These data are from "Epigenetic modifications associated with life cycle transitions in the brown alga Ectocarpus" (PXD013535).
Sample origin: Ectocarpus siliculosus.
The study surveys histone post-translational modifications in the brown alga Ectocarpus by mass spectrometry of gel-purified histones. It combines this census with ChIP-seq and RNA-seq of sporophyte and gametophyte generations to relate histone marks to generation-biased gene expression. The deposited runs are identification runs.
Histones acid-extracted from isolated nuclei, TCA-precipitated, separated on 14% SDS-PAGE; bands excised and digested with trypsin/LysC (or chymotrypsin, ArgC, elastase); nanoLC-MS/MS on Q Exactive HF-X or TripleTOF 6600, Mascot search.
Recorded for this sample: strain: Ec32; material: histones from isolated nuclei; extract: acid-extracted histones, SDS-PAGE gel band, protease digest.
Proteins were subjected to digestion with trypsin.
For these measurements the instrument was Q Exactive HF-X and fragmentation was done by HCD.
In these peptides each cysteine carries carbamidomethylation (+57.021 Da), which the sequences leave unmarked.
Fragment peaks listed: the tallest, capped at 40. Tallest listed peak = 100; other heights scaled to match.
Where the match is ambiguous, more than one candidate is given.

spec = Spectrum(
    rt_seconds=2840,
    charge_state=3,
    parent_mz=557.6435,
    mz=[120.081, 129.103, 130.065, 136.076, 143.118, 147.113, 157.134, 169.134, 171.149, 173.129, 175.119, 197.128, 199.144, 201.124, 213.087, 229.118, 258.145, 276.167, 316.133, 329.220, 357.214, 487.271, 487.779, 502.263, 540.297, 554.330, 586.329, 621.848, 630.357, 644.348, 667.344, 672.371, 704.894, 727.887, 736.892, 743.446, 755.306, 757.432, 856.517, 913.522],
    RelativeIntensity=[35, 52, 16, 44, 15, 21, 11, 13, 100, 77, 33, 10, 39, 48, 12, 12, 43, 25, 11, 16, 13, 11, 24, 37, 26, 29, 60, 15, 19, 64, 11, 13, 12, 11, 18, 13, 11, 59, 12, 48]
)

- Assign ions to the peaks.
  y(1) +R 175.119, y(2) +T 276.167, y(4) +PE 502.263, y(5) +K 630.357, y(6) +L 743.446, y(10)(2+) 586.329, y(11)(2+) +A 621.848, y(12)(2+) +T 672.371, y(13)(2+) +E 736.892, b(2) +VV 199.144, y(10)-CH4SO(2+) 554.330, y(13)-CH4SO(2+) 704.894, y(13)-H2O(2+) 727.887, a(2) 171.149, PAM(+15.99) internal 316.133

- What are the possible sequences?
  VVETAPAM(+15.99)LLKPETR
P(correct): 99%
Apparently also in the isolation window: TVGVLGGGQLGR, 2+, precursor 557.32. Ions: b(2) 201.124, b(3) 258.145, b(4) 357.214, y(7) 644.348, y(8) 757.432, y(10) 913.522